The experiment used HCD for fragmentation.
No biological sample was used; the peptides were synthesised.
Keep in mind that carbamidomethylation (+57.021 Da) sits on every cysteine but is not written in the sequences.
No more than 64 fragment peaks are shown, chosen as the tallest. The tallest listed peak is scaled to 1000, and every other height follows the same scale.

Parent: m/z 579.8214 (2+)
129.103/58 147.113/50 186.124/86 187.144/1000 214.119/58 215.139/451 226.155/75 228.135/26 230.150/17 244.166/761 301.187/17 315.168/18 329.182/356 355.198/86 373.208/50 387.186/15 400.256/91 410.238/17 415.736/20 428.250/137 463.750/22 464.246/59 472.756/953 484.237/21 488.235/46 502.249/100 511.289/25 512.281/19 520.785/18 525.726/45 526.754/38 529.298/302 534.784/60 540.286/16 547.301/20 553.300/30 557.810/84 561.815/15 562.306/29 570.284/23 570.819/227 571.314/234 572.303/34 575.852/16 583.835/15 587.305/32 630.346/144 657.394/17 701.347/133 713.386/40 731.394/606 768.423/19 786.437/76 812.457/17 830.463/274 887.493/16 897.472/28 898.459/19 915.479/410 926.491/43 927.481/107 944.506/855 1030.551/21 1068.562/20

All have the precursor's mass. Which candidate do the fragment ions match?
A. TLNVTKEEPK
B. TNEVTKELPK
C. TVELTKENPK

A fits best.

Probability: 0.99
Ions assigned: y1-18 129.10, y1 147.11, int. NV-28 186.12, a2 187.14, int. NV 214.12, b2 215.14, y2-18 226.16, int. LN 228.14, int. TK 230.15, y2 244.17, a3 301.19, int. NVT 315.17, b3 329.18, y3-18 355.20, y3 373.21, int. KEE 387.19, a4 400.26, b4-18 410.24, y7(2+) 415.74, b4 428.25, y8-18(2+) 463.75, y8-17(2+) 464.25, y8(2+) 472.76, y4-18 484.24, int. TKEE 488.24, y4 502.25, b5-18 511.29, y9-17(2+) 520.79, b5 529.30, precursor-18(2+) 570.82, precursor-17(2+) 571.31, y5 630.35, b6 657.39, y6-18 713.39, y6 731.39, b7-18 768.42, b7 786.44, y7-18 812.46, y7 830.46, b8-18 897.47, b8-17 898.46, b8 915.48, y8-18 926.49, y8-17 927.48, y8 944.51